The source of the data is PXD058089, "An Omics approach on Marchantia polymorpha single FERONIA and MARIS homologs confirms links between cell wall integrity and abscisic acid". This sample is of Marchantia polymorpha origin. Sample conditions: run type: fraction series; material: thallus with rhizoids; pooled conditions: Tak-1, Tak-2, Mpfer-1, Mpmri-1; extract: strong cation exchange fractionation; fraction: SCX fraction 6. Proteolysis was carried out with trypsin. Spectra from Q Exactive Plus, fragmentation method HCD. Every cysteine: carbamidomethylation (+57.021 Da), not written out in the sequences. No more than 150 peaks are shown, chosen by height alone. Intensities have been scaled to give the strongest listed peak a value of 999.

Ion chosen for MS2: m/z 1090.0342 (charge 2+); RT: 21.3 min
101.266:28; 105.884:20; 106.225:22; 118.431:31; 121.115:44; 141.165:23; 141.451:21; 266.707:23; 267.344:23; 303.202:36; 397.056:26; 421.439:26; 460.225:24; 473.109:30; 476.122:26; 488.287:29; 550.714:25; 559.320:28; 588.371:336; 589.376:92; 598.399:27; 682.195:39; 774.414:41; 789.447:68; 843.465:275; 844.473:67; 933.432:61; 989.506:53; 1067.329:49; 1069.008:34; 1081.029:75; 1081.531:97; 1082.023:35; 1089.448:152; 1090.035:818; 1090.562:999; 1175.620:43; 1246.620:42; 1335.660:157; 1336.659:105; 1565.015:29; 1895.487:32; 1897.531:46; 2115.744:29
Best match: KSSTATQNDASVSQSQAGQGVK
Certainty: 90%
Alternative assignments: none
Mass error: +1.2 ppm | Intensity explained: 32% | Bond coverage: 7 of 21 | Protein: ornithine carbamoyltransferase (AXG93_2852s1150, A0A176WMB9) | Location: 70-91 | Neutral mass: 2178.054 Da | Peptide ends: one end was not made by the enzyme
Identified fragments: y(3) = 303.202, y(5) = 488.287, y(6) = 559.320, y(8) = 774.414, b(9) = 933.432, y(10) = 989.506, parent-H2O++ = 1081.029, parent-H2O++ 13C = 1081.531, parent-H2O++ 13C2 = 1082.023, parent++ = 1090.035, y(12) = 1175.620, y(13) = 1246.620